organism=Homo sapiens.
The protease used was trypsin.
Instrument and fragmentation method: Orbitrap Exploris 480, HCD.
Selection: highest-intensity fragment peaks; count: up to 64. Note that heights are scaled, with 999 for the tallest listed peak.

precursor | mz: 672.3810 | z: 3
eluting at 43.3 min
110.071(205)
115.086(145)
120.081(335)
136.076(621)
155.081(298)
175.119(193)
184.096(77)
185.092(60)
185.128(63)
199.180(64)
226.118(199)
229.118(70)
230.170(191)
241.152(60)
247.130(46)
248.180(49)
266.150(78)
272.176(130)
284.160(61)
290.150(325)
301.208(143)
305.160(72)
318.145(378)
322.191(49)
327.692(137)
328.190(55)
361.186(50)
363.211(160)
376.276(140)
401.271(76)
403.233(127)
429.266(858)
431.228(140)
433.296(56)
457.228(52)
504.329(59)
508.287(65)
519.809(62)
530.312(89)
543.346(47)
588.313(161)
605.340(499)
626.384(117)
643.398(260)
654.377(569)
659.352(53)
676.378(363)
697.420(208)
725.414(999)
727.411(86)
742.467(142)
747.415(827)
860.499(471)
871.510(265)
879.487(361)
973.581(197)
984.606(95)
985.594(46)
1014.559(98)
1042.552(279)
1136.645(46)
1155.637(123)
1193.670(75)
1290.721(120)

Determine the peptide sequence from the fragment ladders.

Precursor m/z 672.3810, charge 3+, neutral mass 2014.121 Da.

The y ladder begins at 19.018 (water plus a proton) and is read from the C-terminus:
y1 175.119: +156.101 = R
y2 322.191: +147.072 = F
y(n) 508.287: +186.096 = a gap that may be W, or S + V (this step gives no order)
y(n) 605.340: +97.053 = P
y(n) 676.378: +71.038 = A
y(n) 747.415: +71.037 = A
y(n) 860.499: +113.084 = L/I
y(n) 973.581: +113.082 = L/I
y(n) 1136.645: +163.064 = Y
y(n) 1193.670: +57.025 = G
y(n) 1290.721: +97.051 = P
Last y ion to MH+: 724.41 = a gap that this step does not resolve

Start at 1.007 (a proton) and follow the b series from the N-terminus:
b1 301.208: +300.201 = A with the terminal +229.16
b2 429.266: +128.058 = Q
b4 654.377: +225.111 = a gap that may be P + Q (this step gives no order)
b5 725.414: +71.037 = A
b7 879.487: +154.073 = a gap that may be G + P (this step gives no order)
b8 1042.552: +163.065 = Y
b9 1155.637: +113.085 = L/I

Sequence with mass gaps: [TMT6plex]-AQ[225.111]APGYLLAAP[186.096]FR. I and L are not distinguished.

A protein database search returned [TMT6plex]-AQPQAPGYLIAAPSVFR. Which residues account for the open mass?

225.111: PQ, 225.111 by calculation
186.096: SV, 186.100 by calculation
Calculated mass 2014.120 Da; observed 2014.121 Da.

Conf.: secure, 99%
Peaks accounted for: 120.081 F immonium | 136.076 Y immonium | 155.081 int PG | 175.119 y1 | 185.092 int PS | 185.128 int IA | 226.118 int QP | 230.170 cleaved tag | 266.150 int PSV-H2O | 284.160 int PSV | 301.208 b1 | 305.160 y2-NH3 | 318.145 int PGY | 322.191 y2 | 401.271 a2 | 429.266 b2 | 431.228 int PGYL | 508.287 y4 | 588.313 y5-NH3 | 605.340 y5 | 626.384 a4 | 654.377 b4 | 659.352 y6-NH3 | 676.378 y6 | 697.420 a5 | 725.414 b5 | 747.415 y7 | 860.499 y8 | 879.487 b7 | 973.581 y9 | 1014.559 a8 | 1042.552 b8 | 1136.645 y10 | 1155.637 b9 | 1193.670 y11 | 1290.721 y12